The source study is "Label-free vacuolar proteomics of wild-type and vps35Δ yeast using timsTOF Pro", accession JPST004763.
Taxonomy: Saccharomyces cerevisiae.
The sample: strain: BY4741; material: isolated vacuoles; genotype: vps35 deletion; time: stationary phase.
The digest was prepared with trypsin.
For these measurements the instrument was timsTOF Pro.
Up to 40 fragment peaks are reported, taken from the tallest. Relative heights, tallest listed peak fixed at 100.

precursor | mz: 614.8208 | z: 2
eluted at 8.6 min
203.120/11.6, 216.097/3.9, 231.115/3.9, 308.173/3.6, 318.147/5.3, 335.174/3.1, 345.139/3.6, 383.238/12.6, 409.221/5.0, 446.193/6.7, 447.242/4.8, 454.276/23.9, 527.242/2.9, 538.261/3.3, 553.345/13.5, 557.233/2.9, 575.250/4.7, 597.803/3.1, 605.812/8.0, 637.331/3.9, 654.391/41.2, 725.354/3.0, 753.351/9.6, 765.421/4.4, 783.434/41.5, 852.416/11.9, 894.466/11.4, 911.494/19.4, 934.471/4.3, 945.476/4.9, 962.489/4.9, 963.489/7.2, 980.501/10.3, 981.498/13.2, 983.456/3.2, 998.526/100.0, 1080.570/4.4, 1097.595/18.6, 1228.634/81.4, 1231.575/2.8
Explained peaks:
| m/z | ion |
|---|---|
| 203.120 | a(2) |
| 216.097 | int(SQ) |
| 231.115 | b(2) |
| 308.173 | int(VAH) |
| 318.147 | b(3) |
| 345.139 | int(SQE) |
| 383.238 | y(3) |
| 409.221 | int(TVAH) |
| 447.242 | y(8)-H2O++ |
| 454.276 | y(4) |
| 553.345 | y(5) |
| 557.233 | b(5)-H2O |
| 575.250 | b(5) |
| 605.812 | precursor-H2O++ |
| 654.391 | y(6) |
| 765.421 | y(7)-H2O |
| 783.434 | y(7) |
| 894.466 | y(8)-NH3 |
| 911.494 | y(8) |
| 981.498 | y(9)-NH3 |
| 983.456 | b(9) |
| 998.526 | y(9) |
| 1080.570 | y(10)-NH3 |
| 1097.595 | y(10) |
| 1228.634 | precursor |
Call: MVSQETVAHVK 0.99
Mods: none
Chemical formula: C52H89N15O17S
Monoisotopic mass: 1227.6282 Da
Mass error: -0.9 ppm
Intensity explained: 85%
Bonds covered: 9 of 10
Source protein: Glutaredoxin-2 (GRX2, P17695)
Organism: Saccharomyces cerevisiae
Neutral mass: 1227.627 Da